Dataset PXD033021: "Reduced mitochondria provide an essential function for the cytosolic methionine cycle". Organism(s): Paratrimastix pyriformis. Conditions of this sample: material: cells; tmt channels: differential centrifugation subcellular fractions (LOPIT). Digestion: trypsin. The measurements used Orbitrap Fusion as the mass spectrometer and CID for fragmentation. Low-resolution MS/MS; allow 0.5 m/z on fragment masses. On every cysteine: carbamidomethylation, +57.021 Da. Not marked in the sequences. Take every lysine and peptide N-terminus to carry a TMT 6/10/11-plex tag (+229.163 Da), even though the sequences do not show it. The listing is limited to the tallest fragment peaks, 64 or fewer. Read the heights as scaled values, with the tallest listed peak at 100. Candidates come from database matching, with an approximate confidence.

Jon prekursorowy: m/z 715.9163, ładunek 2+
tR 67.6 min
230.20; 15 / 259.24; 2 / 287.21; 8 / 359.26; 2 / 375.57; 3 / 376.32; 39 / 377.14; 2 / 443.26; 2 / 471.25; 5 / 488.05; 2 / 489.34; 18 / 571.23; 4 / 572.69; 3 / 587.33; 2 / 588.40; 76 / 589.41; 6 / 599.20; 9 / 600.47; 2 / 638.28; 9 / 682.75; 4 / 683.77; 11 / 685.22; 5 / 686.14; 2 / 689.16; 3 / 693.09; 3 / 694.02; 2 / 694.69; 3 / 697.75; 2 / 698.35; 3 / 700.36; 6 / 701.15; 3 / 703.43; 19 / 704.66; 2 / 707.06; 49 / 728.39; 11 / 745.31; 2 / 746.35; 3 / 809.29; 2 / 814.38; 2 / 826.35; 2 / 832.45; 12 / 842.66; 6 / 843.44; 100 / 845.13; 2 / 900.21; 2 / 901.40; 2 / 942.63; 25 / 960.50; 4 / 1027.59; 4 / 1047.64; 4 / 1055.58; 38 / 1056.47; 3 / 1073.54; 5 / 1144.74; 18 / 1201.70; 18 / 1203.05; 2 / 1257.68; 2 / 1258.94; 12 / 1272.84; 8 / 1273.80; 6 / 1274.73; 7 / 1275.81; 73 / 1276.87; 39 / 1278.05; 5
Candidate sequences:
#1 QETPEQIK, near certain, 98%
Chemical formula: C57[13C]8H109N13[15N]2O20; Calculated monoisotopic mass: 1429.8182 Da; Explained intensity: 52%; Protein match: Cilia- and flagella-associated protein 53 (PAPYR_8859, A0ABQ8UC68); Protein positions: 85-92; Precursor neutral mass: 1429.818 Da; Residues the ladder does not order: E2-T3
Fragment ions: 376.32 y_1, 377.14 y_1+i, 489.34 y_2, 571.23 b_3-NH3, 588.40 b_3, 589.41 b_3+i, 600.47 y_3-NH3, 707.06 precursor-H2O^2, 728.39 y_4-H2O, 746.35 y_4, 814.38 b_5, 843.44 y_5, 942.63 b_6, 1027.59 a_7, 1055.58 b_7, 1056.47 b_7+i, 1073.54 y_7